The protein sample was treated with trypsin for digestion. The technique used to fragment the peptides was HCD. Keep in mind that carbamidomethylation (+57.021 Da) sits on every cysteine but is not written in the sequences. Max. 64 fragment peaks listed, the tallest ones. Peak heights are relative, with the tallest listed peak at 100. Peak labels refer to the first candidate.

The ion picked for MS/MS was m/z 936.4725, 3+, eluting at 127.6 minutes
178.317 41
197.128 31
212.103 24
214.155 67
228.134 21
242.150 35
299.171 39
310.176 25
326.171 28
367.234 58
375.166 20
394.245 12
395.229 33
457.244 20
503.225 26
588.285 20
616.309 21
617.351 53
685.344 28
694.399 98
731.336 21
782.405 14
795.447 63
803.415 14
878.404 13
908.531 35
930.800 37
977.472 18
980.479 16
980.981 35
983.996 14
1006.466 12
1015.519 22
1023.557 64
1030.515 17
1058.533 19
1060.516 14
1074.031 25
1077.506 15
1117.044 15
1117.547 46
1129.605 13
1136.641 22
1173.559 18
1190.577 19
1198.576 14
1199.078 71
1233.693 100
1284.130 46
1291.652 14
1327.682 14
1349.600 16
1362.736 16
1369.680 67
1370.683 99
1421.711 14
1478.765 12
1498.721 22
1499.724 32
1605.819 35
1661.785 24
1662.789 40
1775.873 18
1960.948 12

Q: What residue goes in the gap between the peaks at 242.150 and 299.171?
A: The gap equals 57.021 and corresponds to glycine (G), which has a residue mass of 57.021.

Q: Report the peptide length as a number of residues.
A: It contains 24 residues.

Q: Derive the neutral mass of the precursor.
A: The m/z less the proton mass (1.00728), all multiplied by 3, is 2806.396 Da.

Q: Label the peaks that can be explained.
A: y2 at 310.176; y3 at 457.244; y4 at 588.285; y8 at 1058.533; y9 at 1173.559; y11 at 1369.680; y11^2 at 685.344; y12 at 1498.721; y13 at 1661.785; y16^2 at 980.479; y19^2 at 1117.044; y20^2 at 1198.576; b2 at 242.150; b3 at 299.171; b4-H2O at 394.245; b4-NH3 at 395.229; b10-H2O at 1015.519; a2 at 214.155; parent-NH3^3 at 930.800; internal-EPV at 326.171; y16^2 isotope at 980.981; y11 isotope at 1370.683; y12 isotope at 1499.724; y13 isotope at 1662.789

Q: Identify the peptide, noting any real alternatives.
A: QLGIYSSVGQLYEPVDKDQVMFYK - very strong, 99%
Likely interfering peptide: LNPNYQIDFVGADEPIDITPHTLAR [z=3] - b2 at 228.134; y6 at 694.399; y7 at 795.447; y8 at 908.531; y9 at 1023.557; y10 at 1136.641; y11 at 1233.693; y12 at 1362.736; y15 at 1605.819